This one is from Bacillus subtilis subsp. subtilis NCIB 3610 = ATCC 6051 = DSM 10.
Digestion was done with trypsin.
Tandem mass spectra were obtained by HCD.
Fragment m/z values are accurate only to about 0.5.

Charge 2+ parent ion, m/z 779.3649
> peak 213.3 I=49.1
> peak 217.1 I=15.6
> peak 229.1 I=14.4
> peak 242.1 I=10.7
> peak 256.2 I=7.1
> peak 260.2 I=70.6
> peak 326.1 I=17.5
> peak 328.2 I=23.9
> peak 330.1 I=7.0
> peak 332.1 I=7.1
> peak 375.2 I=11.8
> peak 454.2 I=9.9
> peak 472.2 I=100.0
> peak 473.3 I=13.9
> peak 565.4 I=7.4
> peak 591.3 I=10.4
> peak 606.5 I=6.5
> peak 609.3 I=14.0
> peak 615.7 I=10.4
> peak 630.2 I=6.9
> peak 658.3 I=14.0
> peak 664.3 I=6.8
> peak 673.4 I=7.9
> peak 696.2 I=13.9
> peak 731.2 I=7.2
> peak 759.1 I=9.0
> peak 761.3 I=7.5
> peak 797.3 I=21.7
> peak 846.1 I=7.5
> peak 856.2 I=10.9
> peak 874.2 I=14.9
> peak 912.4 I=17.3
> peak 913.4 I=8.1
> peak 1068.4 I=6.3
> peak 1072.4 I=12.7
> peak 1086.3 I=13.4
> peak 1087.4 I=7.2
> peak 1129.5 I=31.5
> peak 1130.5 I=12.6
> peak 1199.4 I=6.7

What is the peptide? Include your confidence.
VLDTGC(cam)DTSHPDLK
Estimated confidence: secure

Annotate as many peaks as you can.
m/z 260.2: y2
m/z 375.2: y3
m/z 472.2: y4
m/z 609.3: y5
m/z 797.3: y7
m/z 912.4: y8
m/z 1072.4: y9
m/z 1129.5: y10
m/z 565.4: y10++
m/z 615.7: y11++
m/z 673.4: y12++
m/z 213.3: b2
m/z 328.2: b3
m/z 761.3: b7
m/z 1086.3: b10
m/z 242.1: y2-H2O
m/z 454.2: y4-H2O
m/z 591.3: y5-H2O
m/z 664.3: y12-H2O++
m/z 1068.4: b10-H2O
m/z 473.3: y4 iso1
m/z 913.4: y8 iso1
m/z 1087.4: b10 iso1
m/z 1130.5: y10 iso1

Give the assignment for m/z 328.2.
m/z 328.2 is due to b3, that is, the first 3 residues (VLD), charge 1+.

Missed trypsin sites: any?
No missed cleavages.

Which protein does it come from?
Major intracellular serine protease (isp, P11018), residues 48 to 61.